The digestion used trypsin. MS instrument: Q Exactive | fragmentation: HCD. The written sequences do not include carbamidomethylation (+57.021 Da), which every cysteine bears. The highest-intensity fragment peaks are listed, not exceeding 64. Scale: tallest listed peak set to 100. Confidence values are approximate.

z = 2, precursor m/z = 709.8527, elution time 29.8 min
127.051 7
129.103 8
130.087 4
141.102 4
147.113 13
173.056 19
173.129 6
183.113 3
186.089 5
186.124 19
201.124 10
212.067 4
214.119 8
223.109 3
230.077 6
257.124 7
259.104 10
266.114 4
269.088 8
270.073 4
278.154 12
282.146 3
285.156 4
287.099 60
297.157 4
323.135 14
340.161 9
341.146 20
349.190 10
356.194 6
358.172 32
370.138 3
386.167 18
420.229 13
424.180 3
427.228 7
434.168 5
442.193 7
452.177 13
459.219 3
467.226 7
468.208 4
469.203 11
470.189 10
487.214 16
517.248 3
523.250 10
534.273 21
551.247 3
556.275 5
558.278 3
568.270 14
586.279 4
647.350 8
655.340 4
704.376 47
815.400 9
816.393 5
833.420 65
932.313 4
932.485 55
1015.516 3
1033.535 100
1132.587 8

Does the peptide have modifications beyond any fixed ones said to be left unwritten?
None.

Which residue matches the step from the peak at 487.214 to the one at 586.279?
With a residue mass of 99.068, valine (V) matches the gap of 99.065.

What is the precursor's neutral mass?
1417.691 Da, i.e. (m/z − 1.00728) × 2.

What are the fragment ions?
147.113 [y1], 278.154 [y2], 349.190 [y3], 420.229 [y4], 534.273 [y5], 647.350 [y6], 704.376 [y7], 833.420 [y8], 932.485 [y9], 1033.535 [y10], 1132.587 [y11], 173.056 [b2], 287.099 [b3], 386.167 [b4], 487.214 [b5], 586.279 [b6], 129.103 [y1-H2O], 130.087 [y1-NH3], 517.248 [y5-NH3], 815.400 [y8-H2O], 816.393 [y8-NH3], 1015.516 [y10-H2O], 269.088 [b3-H2O], 270.073 [b3-NH3], 469.203 [b5-H2O], 470.189 [b5-NH3], 568.270 [b6-H2O], 259.104 [a3], 358.172 [a4], 459.219 [a5], 173.129 [int VT-CO], 183.113 [int VT-H2O], 186.089 [int NA], 186.124 [int NV-CO], 201.124 [int VT], 214.119 [int NV], 230.077 [int DN], 257.124 [int NAA], 285.156 [int GIN], 356.194 [int GINA]

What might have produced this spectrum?
* GDNVTVEGINAAMK [0.99]

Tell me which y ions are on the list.
y1, y2, y3, y4, y5, y6, y7, y8, y9, y10 and y11.